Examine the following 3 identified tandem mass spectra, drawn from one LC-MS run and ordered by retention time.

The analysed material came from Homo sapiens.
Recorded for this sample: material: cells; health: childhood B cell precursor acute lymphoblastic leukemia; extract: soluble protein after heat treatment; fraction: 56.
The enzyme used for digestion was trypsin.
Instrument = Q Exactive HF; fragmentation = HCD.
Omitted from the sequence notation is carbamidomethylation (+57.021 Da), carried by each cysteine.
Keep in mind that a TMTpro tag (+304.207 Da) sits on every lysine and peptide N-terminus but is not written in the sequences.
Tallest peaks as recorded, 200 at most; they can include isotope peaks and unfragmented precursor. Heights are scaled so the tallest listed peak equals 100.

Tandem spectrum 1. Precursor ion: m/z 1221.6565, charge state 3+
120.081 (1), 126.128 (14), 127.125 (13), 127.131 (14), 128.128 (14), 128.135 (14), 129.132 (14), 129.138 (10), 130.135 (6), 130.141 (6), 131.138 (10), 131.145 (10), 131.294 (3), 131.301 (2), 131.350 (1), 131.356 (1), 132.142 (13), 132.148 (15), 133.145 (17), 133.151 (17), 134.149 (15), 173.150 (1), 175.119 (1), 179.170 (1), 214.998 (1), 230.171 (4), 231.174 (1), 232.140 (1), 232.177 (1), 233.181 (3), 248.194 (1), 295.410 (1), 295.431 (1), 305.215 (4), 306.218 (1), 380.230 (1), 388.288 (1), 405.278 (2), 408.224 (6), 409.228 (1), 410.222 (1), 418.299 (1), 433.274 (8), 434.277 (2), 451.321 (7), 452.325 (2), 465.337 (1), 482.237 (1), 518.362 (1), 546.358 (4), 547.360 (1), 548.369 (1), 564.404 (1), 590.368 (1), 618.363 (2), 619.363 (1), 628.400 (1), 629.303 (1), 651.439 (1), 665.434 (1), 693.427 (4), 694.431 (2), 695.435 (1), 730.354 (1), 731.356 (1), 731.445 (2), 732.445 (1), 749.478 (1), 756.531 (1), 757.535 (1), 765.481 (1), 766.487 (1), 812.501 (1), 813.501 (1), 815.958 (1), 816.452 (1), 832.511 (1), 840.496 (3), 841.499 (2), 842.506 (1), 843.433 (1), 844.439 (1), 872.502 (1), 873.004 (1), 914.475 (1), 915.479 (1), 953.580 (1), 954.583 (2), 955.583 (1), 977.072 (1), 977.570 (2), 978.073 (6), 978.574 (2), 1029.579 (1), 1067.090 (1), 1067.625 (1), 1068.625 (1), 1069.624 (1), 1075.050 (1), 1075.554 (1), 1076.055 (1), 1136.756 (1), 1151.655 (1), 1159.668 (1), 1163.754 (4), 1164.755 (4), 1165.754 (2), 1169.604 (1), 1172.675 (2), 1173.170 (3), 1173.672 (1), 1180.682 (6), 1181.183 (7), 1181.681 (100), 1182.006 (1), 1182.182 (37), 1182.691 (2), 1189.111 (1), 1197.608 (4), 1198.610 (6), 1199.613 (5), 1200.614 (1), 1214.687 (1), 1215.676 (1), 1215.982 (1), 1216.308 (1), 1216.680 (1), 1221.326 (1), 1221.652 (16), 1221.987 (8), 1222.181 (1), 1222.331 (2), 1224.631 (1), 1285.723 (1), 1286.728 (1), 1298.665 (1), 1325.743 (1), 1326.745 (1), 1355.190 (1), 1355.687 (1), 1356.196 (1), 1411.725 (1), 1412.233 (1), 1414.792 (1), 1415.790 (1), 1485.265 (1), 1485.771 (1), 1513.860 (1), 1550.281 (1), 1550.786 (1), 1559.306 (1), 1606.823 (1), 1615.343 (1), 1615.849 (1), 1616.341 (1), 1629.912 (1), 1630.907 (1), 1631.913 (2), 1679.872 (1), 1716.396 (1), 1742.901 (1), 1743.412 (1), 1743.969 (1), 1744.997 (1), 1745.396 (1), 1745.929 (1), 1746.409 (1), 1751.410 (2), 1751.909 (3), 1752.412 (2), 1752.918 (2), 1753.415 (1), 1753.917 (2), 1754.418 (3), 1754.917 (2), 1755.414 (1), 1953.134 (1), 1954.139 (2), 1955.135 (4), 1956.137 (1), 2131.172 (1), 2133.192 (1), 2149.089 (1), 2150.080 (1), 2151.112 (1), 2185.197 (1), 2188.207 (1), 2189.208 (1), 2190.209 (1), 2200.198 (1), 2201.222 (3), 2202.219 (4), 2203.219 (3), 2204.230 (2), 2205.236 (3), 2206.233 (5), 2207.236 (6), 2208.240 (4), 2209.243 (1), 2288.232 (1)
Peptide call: QLFFLNFAQVWCGTYRPEYAVNSIK isolated at M+3
Probability: 0.85
Could also be: none
Modifications: only the fixed ones | Share of listed intensity explained: 42% | Residues the ladder does not order: Q9-V21
Assigned peaks: immonium F at 120.081 | reporter ion at 126.128 | reporter ion at 127.125 | reporter ion at 127.131 | reporter ion at 128.128 | reporter ion at 128.135 | reporter ion at 129.132 | reporter ion at 129.138 | reporter ion at 130.135 | reporter ion at 130.141 | reporter ion at 131.138 | reporter ion at 131.145 | reporter ion at 132.142 | reporter ion at 132.148 | reporter ion at 133.145 | reporter ion at 133.151 | reporter ion at 134.149 | tag ion at 305.215 | tag ion+i at 306.218 | a1 at 405.278 | b1 at 433.274 | b1+i at 434.277 | y1 at 451.321 | y1+i at 452.325 | a2 at 518.362 | b2 at 546.358 | b2+i at 547.360 | b2+2i at 548.369 | y2 at 564.404 | y3 at 651.439 | a3 at 665.434 | b3 at 693.427 | b3+i at 694.431 | b3+2i at 695.435 | y4 at 765.481 | y4+i at 766.487 | a4 at 812.501 | a4+i at 813.501 | b4 at 840.496 | b4+i at 841.499 | b4+2i at 842.506 | b5 at 953.580 | b5+i at 954.583 | b5+2i at 955.583 | b6 at 1067.625 | b6+i at 1068.625 | b6+2i at 1069.624 | b7 at 1214.687 | b8 at 1285.723 | b8+i at 1286.728

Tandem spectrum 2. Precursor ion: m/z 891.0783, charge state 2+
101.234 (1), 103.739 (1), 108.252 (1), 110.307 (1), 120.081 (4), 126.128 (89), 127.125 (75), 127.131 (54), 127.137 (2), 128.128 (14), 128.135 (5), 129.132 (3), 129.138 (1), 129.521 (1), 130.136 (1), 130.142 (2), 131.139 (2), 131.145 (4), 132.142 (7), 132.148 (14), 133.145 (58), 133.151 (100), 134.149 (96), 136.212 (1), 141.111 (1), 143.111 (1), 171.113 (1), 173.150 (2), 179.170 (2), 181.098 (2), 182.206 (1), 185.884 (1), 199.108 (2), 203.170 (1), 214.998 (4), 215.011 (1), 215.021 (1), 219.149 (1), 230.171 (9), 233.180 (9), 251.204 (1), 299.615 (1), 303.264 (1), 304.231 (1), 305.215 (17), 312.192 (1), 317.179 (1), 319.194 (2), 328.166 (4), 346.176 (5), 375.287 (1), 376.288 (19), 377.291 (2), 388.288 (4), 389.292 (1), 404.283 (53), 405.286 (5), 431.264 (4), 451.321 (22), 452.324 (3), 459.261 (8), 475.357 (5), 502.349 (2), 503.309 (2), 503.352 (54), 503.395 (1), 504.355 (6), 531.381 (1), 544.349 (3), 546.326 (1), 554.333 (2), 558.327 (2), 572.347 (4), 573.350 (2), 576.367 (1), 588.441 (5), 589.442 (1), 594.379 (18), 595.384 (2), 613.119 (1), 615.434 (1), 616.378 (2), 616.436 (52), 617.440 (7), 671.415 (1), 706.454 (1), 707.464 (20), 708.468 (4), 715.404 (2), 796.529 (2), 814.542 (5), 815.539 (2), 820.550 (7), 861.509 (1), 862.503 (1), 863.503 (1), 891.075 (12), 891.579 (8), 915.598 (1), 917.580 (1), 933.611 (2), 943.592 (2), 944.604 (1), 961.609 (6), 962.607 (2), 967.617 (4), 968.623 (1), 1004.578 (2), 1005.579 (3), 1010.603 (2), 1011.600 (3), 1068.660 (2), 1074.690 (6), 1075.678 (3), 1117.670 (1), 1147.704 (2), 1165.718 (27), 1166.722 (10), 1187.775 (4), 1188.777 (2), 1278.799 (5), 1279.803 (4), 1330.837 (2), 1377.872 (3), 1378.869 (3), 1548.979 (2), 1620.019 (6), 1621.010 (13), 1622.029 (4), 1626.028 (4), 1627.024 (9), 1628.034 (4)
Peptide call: VVLPTFILE(me)K
Probability: 0.90
Could also be: none
Modifications: methylation on E9 | Share of listed intensity explained: 88% | Residues the ladder does not order: none
Assigned peaks: immonium F at 120.081 | reporter ion at 126.128 | reporter ion at 127.125 | reporter ion at 127.131 | reporter ion at 127.137 | reporter ion at 128.128 | reporter ion at 128.135 | reporter ion at 129.132 | reporter ion at 129.138 | reporter ion at 130.136 | reporter ion at 130.142 | reporter ion at 131.139 | reporter ion at 131.145 | reporter ion at 132.142 | reporter ion at 132.148 | reporter ion at 133.145 | reporter ion at 133.151 | reporter ion at 134.149 | int(PT-28) at 171.113 | int(PT-18) at 181.098 | int(PT) at 199.108 | tag ion at 305.215 | int(LPT) at 312.192 | int(PTF-18) at 328.166 | int(PTF) at 346.176 | a1 at 376.288 | a1+i at 377.291 | b1 at 404.283 | b1+i at 405.286 | y1 at 451.321 | y1+i at 452.324 | int(LPTF) at 459.261 | a2 at 475.357 | b2 at 503.352 | b2+i at 504.355 | int(PTFIL) at 572.347 | int(PTFIL)+i at 573.350 | y2-18 at 576.367 | a3 at 588.441 | a3+i at 589.442 | y2 at 594.379 | y2+i at 595.384 | b3 at 616.436 | b3+i at 617.440 | y3 at 707.464 | y3+i at 708.468 | int(PTFILE(me)) at 715.404 | b5-18 at 796.529 | b5 at 814.542 | b5+i at 815.539 | y4 at 820.550 | prec^2 at 891.075 | prec^2+i at 891.579 | a6 at 933.611 | b6-18 at 943.592 | b6-18+i at 944.604 | b6 at 961.609 | b6+i at 962.607 | y5 at 967.617 | y5+i at 968.623 | y6 at 1068.660 | b7 at 1074.690 | y7-18 at 1147.704 | y7 at 1165.718 | y7+i at 1166.722 | b8 at 1187.775 | b8+i at 1188.777 | y8 at 1278.799 | y8+i at 1279.803 | b9 at 1330.837 | y9 at 1377.872 | y9+i at 1378.869

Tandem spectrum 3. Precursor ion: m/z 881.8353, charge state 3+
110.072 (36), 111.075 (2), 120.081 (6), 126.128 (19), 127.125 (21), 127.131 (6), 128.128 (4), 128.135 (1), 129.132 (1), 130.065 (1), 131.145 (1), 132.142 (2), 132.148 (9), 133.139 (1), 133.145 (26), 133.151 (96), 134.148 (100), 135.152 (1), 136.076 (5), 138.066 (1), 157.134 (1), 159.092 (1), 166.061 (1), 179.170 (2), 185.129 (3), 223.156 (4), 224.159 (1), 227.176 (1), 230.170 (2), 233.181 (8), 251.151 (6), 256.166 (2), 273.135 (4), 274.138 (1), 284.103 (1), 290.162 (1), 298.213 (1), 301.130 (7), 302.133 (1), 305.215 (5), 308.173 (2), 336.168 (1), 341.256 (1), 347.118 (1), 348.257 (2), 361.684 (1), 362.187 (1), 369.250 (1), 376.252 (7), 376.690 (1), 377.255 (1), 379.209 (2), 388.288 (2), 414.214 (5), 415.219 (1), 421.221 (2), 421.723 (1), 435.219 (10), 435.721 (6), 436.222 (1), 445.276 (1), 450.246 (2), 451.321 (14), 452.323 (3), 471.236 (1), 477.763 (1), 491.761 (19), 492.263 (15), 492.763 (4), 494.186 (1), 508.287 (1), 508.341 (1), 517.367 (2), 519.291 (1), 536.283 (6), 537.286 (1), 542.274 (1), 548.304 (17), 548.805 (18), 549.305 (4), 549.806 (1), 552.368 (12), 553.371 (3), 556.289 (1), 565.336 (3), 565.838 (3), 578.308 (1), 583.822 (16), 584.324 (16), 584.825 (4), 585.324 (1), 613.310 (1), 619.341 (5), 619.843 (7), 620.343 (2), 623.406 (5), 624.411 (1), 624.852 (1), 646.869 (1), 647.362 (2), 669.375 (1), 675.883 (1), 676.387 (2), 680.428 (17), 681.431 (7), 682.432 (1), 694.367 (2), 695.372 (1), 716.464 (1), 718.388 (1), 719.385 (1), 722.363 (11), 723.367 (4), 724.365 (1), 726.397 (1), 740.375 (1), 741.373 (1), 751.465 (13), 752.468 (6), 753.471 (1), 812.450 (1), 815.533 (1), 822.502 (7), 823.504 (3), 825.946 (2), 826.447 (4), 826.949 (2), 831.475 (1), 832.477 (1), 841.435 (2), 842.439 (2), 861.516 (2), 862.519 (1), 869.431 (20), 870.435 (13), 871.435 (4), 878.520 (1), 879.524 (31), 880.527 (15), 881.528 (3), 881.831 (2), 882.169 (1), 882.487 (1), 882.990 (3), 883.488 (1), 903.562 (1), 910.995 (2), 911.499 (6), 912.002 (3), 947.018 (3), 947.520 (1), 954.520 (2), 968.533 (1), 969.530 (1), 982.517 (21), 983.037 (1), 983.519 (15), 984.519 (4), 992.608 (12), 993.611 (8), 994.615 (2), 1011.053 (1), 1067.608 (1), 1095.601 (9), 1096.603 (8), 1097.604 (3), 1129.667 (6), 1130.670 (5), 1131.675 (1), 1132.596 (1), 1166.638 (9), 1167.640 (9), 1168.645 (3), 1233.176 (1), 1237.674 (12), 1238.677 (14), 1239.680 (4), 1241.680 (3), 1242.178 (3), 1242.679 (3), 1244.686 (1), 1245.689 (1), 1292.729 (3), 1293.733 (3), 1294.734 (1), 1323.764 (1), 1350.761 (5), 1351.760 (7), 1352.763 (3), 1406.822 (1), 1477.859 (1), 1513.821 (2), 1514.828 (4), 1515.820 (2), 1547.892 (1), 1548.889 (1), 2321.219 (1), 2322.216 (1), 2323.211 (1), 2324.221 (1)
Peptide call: ACWFILAAIYHLGAAGATK isolated at M+1
Probability: 0.99
Could also be: none
Modifications: only the fixed ones | Share of listed intensity explained: 78% | Residues the ladder does not order: none
Assigned peaks: immonium H at 110.072 | immonium H+i at 111.075 | immonium F at 120.081 | reporter ion at 126.128 | reporter ion at 127.125 | reporter ion at 127.131 | reporter ion at 128.128 | reporter ion at 128.135 | reporter ion at 129.132 | reporter ion at 131.145 | reporter ion at 132.142 | reporter ion at 132.148 | reporter ion at 133.139 | reporter ion at 133.145 | reporter ion at 133.151 | reporter ion at 134.148 | reporter ion at 135.152 | immonium Y at 136.076 | int(LA-28) at 157.134 | immonium W at 159.092 | int(LA) at 185.129 | int(HL-28) at 223.156 | int(HL-28)+i at 224.159 | int(IL) at 227.176 | int(HL) at 251.151 | int(LAA) at 256.166 | int(YH-28) at 273.135 | int(YH-28)+i at 274.138 | int(ILA) at 298.213 | int(YH) at 301.130 | int(YH)+i at 302.133 | tag ion at 305.215 | int(HLG) at 308.173 | int(CW) at 347.118 | a1 at 348.257 | int(ILAA) at 369.250 | b1 at 376.252 | b1+i at 377.255 | int(HLGA) at 379.209 | int(IYH) at 414.214 | int(IYH)+i at 415.219 | y1 at 451.321 | y1+i at 452.323 | int(YHLG) at 471.236 | int(CWF) at 494.186 | a2 at 508.287 | b2 at 536.283 | b2+i at 537.286 | y2 at 552.368 | y2+i at 553.371 | y9^2 at 565.336 | y9^2+i at 565.838 | y3 at 623.406 | y3+i at 624.411 | y10^2 at 646.869 | y4 at 680.428 | y4+i at 681.431 | y4+2i at 682.432 | a3 at 694.367 | a3+i at 695.372 | b3 at 722.363 | b3+i at 723.367 | b3+2i at 724.365 | y5 at 751.465 | y5+i at 752.468 | y5+2i at 753.471 | y6 at 822.502 | y6+i at 823.504 | b11^2 at 825.946 | b11^2+i at 826.447 | b11^2+2i at 826.949 | a4 at 841.435 | a4+i at 842.439 | y7-18 at 861.516 | y7-18+i at 862.519 | b4 at 869.431 | b4+i at 870.435 | b4+2i at 871.435 | y15-18^2 at 878.520 | y7 at 879.524 | y7+i at 880.527 | y7+2i at 881.528 | b13^2 at 910.995 | b13^2+i at 911.499 | b13^2+2i at 912.002 | a5 at 954.520 | b5 at 982.517 | b5+i at 983.519 | b5+2i at 984.519 | y8 at 992.608 | y8+i at 993.611 | y8+2i at 994.615 | a6 at 1067.608 | b6 at 1095.601 | b6+i at 1096.603 | b6+2i at 1097.604 | y9 at 1129.667 | y9+i at 1130.670 | y9+2i at 1131.675 | b7 at 1166.638 | b7+i at 1167.640 | b7+2i at 1168.645 | b8 at 1237.674 | b8+i at 1238.677 | b8+2i at 1239.680 | y10 at 1292.729 | y10+i at 1293.733 | y10+2i at 1294.734 | b9 at 1350.761 | b9+i at 1351.760 | b9+2i at 1352.763 | b10 at 1513.821 | b10+i at 1514.828 | b10+2i at 1515.820 | y13 at 1547.892 | y13+i at 1548.889